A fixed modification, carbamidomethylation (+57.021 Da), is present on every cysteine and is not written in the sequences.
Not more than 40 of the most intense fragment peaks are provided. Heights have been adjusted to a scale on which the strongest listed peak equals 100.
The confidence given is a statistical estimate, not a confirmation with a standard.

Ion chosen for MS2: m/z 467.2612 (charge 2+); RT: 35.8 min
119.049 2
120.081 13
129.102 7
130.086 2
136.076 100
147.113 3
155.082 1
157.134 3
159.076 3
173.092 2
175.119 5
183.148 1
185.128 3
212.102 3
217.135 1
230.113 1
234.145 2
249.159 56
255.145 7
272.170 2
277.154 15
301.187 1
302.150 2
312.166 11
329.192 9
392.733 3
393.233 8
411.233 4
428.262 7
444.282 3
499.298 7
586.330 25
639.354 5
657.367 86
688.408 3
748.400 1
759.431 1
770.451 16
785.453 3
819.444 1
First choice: YLASAVGPR - near certain
PTMs: none; Chemical formula: C42H68N12O12; Precursor mass error: -0.1 ppm; Share of listed intensity explained: 87%; Backbone bonds with an ion: 8 of 8; Protein: Enoyl-[acyl-carrier-protein] reductase [NADH] (fabI, Q1LLF0); Protein positions: 172-180; Taxon: Cupriavidus metallidurans; Neutral mass: 932.508 Da
Ion assignments: y1 175.12, y2 272.17, y3 329.19, y4 428.26, y5 499.30, y6 586.33, y7 657.37, y8 770.45, b2 277.15, y2-NH3 255.15, y3-NH3 312.17, y4-NH3 411.23, y7-H2O 639.35, a2 249.16, internal GP 155.08, internal LA-CO 157.13, internal AS 159.08, internal LA 185.13, internal ASA-H2O 212.10, internal ASA 230.11, immonium Y 136.08

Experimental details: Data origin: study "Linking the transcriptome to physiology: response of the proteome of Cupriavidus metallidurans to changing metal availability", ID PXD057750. This one is from Cupriavidus metallidurans CH34. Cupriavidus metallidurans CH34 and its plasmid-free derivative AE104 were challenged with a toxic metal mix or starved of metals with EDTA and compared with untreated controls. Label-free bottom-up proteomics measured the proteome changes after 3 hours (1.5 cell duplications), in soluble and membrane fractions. Sample details: medium: Tris-buffered mineral salt medium with sodium gluconate. Peptides were produced with trypsin as the protease. Fragmentation by HCD; spectra measured on Orbitrap Exploris 480.